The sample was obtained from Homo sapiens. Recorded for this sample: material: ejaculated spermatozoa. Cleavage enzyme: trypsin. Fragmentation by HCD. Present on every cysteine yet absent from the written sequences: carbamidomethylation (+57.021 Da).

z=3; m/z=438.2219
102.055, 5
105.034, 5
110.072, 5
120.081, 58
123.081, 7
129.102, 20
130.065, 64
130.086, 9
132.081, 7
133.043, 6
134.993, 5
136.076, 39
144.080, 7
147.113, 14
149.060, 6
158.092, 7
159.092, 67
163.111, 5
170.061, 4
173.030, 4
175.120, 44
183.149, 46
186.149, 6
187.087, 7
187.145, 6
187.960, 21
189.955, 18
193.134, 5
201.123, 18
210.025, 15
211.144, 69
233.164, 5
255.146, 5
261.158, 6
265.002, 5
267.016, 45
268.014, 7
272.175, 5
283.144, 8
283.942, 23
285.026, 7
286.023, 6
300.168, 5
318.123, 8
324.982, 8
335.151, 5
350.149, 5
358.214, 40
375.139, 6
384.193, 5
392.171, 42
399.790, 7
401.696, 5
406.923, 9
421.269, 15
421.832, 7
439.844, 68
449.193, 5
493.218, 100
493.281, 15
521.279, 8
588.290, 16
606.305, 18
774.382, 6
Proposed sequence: PLFYWLTGCR 0.99
Modified residues: only the fixed ones
Monoisotopic mass: 1311.6434 Da
Share of listed intensity explained: 54%
Species: Homo sapiens
Stretches of unproven order: P1-L2
Matched peaks:
120.081 immonium F
133.043 immonium C(cam)
136.076 immonium Y
158.092 y(1)-NH3
159.092 immonium W
175.120 y(1)
183.149 a(2)
193.134 b(2)-H2O
211.144 b(2)
318.123 y(2)-NH3
335.151 y(2)
350.149 YW internal
358.214 b(3)
392.171 y(3)
493.218 y(4)
493.281 a(4)
521.279 b(4)
588.290 y(5)-H2O
606.305 y(5)
774.382 y(6)-H2O